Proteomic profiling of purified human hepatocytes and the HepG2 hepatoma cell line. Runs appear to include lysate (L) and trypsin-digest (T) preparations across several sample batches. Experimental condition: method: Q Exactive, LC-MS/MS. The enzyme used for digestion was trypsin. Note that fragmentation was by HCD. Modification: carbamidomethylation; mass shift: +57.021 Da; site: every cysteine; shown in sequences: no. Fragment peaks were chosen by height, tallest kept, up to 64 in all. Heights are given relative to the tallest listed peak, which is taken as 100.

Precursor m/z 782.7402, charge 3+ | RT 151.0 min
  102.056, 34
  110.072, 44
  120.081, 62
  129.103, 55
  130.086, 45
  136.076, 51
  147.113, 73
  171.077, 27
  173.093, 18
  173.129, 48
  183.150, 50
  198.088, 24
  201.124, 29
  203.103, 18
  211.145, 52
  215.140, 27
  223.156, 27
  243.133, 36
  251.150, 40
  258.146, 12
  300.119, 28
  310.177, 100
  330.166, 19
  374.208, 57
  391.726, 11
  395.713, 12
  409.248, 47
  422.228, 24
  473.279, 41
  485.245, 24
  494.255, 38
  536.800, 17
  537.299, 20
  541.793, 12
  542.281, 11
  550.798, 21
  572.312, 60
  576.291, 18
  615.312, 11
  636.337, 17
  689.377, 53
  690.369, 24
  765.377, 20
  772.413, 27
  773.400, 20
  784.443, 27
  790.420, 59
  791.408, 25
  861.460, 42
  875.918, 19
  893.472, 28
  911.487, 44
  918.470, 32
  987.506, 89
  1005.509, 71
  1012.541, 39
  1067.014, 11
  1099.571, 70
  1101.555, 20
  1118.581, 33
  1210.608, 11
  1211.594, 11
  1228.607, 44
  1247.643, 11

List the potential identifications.
1. GRTFNLTAGSLESTEPIYVYK (near certain, 99%)

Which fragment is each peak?
| m/z | ion |
|---|---|
| 102.056 | imm E |
| 120.081 | imm F |
| 129.103 | y_1-H2O |
| 130.086 | y_1-NH3 |
| 136.076 | imm Y |
| 147.113 | y_1 |
| 173.093 | int. TA |
| 173.129 | int. SL-CO |
| 183.150 | int. PI-CO |
| 201.124 | int. SL |
| 211.145 | int. PI |
| 215.140 | int. LT |
| 243.133 | int. LE |
| 258.146 | int. GSL |
| 310.177 | y_2 |
| 330.166 | int. SLE |
| 374.208 | int. PIY |
| 391.726 | y_6^2+ |
| 395.713 | b_7^2+ |
| 409.248 | y_3 |
| 422.228 | b_8-H2O^2+ |
| 473.279 | int. PIYV |
| 494.255 | b_10-H2O^2+ |
| 550.798 | b_11-H2O^2+ |
| 572.312 | y_4 |
| 576.291 | b_5 |
| 615.312 | b_12-H2O^2+ |
| 636.337 | int. PIYVY |
| 689.377 | b_6 |
| 772.413 | b_7-H2O |
| 773.400 | b_7-NH3 |
| 790.420 | b_7 |
| 861.460 | b_8 |
| 893.472 | y_7-H2O |
| 911.487 | y_7 |
| 918.470 | b_9 |
| 987.506 | b_10-H2O |
| 1005.509 | b_10 |
| 1012.541 | y_8 |
| 1099.571 | y_9 |
| 1101.555 | b_11-NH3 |
| 1118.581 | b_11 |
| 1210.608 | y_10-H2O |
| 1211.594 | y_10-NH3 |
| 1228.607 | y_10 |
| 1247.643 | b_12 |